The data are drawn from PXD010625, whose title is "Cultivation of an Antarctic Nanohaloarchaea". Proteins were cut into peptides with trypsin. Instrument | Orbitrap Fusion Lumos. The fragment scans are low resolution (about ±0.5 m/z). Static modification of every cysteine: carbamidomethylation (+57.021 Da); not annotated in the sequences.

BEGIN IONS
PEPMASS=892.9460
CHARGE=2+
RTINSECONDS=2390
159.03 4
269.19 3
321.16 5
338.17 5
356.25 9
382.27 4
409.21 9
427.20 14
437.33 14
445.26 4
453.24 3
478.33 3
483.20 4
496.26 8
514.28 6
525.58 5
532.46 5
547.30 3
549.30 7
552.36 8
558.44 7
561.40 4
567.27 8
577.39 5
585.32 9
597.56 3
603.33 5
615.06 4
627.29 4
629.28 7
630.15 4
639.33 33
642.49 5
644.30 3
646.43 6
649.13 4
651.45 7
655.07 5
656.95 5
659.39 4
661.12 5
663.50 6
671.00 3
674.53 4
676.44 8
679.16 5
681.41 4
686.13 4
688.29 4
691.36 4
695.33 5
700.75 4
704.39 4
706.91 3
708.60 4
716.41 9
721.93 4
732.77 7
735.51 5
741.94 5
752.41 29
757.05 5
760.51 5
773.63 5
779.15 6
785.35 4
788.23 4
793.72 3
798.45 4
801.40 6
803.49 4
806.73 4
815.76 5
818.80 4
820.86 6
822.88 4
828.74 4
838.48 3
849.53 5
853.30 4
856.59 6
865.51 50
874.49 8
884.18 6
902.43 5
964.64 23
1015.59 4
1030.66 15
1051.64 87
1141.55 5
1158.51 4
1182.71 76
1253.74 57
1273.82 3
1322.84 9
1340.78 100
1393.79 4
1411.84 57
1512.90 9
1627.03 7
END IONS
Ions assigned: {"y3 +YVR": 437.33, "y4 +D": 552.36, "y7 +LLA": 849.53, "y10 +M[+15.9949]SV": 1182.71, "y11 +A": 1253.74, "y12 +S": 1340.78, "y12²⁺": 671.00, "y13 +A": 1411.84, "y14 +T": 1512.90, "y16 +GG": 1627.03, "b6": 445.26, "b7 +S": 532.46, "b8 +A": 603.33, "y12-H2O": 1322.84, "y13-H2O": 1393.79, "b5-H2O": 356.25, "b6-H2O": 427.20, "b7-H2O": 514.28, "b8-H2O": 585.32}
Call: SAGGTASAM[+15.9949]SVLLADYVR, confident
Modified residues: oxidation on M9; Calculated monoisotopic mass: 1783.8774 Da; Precursor mass error: -0.0 ppm; Intensity explained: 40%; Cleavages seen: 9 of 17; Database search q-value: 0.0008; Observed mass: 1783.877 Da; Order not fixed by the main ion series: S1-A2, M9-V11, L12-A14, Y16-R18